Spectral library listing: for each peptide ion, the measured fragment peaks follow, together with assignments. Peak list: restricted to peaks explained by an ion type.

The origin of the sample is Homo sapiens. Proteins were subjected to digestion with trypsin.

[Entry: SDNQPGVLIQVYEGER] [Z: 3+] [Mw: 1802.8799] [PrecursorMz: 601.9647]
│ m/z (Th) │ Int. │ Ion │
│ 361.18 │ 11 │ y3 │
│ 367.23 │ 9 │ int(PGVL) │
│ 445.17 │ 5 │ b4 │
│ 472.22 │ 5 │ y4-H2O │
│ 480.31 │ 13 │ int(PGVLI) │
│ 490.22 │ 29 │ y4 │
│ 599.24 │ 11 │ b6 │
│ 653.29 │ 100 │ y5 │
│ 680.37 │ 7 │ y12 2+ │
│ 681.30 │ 5 │ b7-NH3 │
│ 698.31 │ 22 │ b7 │
│ 752.36 │ 53 │ y6 │
│ 863.39 │ 18 │ y7-NH3 │
│ 880.41 │ 40 │ y7 │
│ 1106.59 │ 9 │ y9 │
Confidence: 99%